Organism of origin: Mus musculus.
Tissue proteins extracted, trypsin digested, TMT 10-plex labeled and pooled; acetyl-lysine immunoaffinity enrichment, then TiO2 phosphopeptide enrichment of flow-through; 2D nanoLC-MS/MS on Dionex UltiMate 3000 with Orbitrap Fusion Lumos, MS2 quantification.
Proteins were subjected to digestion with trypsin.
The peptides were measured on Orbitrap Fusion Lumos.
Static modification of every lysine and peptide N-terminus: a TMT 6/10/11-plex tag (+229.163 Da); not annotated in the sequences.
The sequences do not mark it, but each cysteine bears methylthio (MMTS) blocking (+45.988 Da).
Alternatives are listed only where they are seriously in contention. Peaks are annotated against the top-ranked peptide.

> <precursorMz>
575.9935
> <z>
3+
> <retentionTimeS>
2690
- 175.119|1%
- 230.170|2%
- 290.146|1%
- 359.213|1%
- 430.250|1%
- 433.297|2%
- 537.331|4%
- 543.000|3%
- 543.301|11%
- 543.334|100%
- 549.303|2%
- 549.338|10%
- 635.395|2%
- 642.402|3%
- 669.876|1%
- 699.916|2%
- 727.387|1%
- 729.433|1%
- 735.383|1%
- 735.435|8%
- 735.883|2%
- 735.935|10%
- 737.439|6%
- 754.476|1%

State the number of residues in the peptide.
11 residues long.

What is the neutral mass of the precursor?
1724.959 Da [(m/z − 1.00728) × 3].

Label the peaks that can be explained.
543.334 b3
642.402 b4
230.170 whole tag
635.395 y10-98^2
433.297 y2
729.433 b5
430.250 b2
359.213 b1

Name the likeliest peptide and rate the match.
EALVSQLS(ph)RGK [95%]